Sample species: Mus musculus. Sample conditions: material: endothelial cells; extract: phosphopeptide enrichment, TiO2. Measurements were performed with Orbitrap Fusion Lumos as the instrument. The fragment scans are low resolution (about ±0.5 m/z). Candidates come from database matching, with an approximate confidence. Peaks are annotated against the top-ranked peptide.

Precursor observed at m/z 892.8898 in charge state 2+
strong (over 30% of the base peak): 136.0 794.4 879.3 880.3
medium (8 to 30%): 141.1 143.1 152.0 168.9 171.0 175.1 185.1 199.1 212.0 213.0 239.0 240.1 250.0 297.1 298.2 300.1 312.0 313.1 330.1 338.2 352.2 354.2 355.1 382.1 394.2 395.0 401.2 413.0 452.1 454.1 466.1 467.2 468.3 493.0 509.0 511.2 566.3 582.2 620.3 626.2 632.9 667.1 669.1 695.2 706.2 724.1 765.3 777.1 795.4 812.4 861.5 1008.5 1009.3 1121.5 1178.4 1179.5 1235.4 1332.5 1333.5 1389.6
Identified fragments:
immonium Y: 136.0
b2-H3PO4: 168.9
y1: 175.1
a2: 239.0
b3-H3PO4: 298.2
y2: 338.2
b5-H3PO4: 452.1
y3: 467.2
b6-H3PO4: 509.0
b7-H3PO4: 566.3
y4: 582.2
y5: 695.2
y6-NH3: 765.3
b8: 777.1
y7: 879.3
y7 13C: 880.3
y8: 1008.5
y8 13C: 1009.3
y9: 1121.5
y10: 1178.4
y10 13C: 1179.5
y11: 1235.4
y12: 1332.5
y12 13C: 1333.5
y13: 1389.6
What it could be:
1. S(ph)VEGPGGLEPSLDEYR, 99%
Modifications: phosphorylation on S1
Source protein: Protein FAM171A2 (Fam171a2, A2A699)
Protein's organism: Mus musculus
Observed mass: 1783.765 Da